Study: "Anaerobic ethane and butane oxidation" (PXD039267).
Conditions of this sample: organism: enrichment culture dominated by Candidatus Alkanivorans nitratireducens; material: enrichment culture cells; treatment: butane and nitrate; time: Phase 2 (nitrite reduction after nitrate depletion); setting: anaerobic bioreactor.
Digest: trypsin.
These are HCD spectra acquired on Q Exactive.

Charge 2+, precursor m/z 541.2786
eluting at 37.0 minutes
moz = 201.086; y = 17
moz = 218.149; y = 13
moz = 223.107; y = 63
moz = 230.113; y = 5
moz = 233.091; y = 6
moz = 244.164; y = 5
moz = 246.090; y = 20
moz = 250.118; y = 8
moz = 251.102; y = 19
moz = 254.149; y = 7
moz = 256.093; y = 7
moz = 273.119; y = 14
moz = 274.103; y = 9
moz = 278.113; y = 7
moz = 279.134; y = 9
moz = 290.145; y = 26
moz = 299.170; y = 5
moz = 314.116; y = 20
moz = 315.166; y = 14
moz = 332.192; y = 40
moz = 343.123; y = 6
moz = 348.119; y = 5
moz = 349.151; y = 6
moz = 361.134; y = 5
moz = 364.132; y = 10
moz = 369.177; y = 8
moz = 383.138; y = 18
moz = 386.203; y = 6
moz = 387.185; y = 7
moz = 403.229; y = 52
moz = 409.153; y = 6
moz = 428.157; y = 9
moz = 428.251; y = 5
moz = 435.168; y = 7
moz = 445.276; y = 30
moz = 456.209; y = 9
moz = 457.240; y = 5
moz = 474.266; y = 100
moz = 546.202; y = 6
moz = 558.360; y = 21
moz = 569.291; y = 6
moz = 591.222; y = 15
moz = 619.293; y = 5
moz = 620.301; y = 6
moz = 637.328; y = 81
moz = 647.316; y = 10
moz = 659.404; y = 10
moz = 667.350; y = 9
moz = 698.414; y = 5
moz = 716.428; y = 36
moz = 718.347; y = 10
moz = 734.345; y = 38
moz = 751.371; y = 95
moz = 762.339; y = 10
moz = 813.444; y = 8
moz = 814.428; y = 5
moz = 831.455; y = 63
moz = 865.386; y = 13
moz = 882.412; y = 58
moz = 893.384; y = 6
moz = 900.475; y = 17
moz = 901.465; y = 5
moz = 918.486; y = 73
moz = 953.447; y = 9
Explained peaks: 218.149 (y2); 223.107 (a2); 233.091 (b2-H2O); 251.102 (b2); 256.093 (DGT-H2O internal); 274.103 (DGT internal); 299.170 (LNA internal); 315.166 (y3-NH3); 332.192 (y3); 348.119 (b3-H2O); 361.134 (SDGT internal); 387.185 (DGTI internal); 428.251 (y4-NH3); 445.276 (y4); 558.360 (y5); 659.404 (y6); 698.414 (y7-H2O); 716.428 (y7); 813.444 (y8-H2O); 814.428 (y8-NH3); 831.455 (y8); 900.475 (y9-H2O); 901.465 (y9-NH3); 918.486 (y9)
Peptide: YSDGTILNAK (50%) / YSDGTLLNAK (50%)
Measured neutral mass: 1080.543 Da